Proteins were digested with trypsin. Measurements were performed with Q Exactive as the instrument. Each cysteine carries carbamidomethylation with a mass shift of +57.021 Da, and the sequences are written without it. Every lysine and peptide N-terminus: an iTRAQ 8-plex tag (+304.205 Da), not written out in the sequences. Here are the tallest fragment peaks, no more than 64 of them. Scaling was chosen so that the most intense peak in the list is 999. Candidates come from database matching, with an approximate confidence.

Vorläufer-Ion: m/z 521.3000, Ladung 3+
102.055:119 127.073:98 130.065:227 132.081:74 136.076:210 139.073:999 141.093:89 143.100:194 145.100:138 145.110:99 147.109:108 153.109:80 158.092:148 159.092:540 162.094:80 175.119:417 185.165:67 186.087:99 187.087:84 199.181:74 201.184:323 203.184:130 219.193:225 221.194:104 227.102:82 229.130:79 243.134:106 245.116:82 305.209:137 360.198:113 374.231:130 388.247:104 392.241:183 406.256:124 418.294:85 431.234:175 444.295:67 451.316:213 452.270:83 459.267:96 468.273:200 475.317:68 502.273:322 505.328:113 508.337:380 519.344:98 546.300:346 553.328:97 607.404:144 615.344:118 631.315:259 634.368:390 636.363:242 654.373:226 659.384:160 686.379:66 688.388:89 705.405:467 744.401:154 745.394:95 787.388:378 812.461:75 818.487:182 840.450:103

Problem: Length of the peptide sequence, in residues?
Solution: It has 12 residues.

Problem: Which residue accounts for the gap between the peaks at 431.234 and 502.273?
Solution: The spacing of 71.039 matches alanine (A), whose residue mass is 71.037.

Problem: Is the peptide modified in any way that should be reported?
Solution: No modification to report.

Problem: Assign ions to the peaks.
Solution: y1 = 175.119, y4 = 431.234, y5 = 502.273, y6 = 631.315, y7 = 744.401, b1 = 392.241, b2 = 505.328, b3 = 634.368, b4 = 705.405, b5 = 818.487, y1-17 = 158.092, y2-17 = 229.130, y8-17 = 840.450, E immonium = 102.055, intact tag = 305.209

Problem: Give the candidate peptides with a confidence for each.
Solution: SIEALLEAGQAR - very strong
Further peaks fit a co-eluting peptide: YFGDIISVGQR (3+), giving y3 = 360.198, y4 = 459.267, y5 = 546.300, b2 = 615.344, y6 = 659.384, b4 = 787.388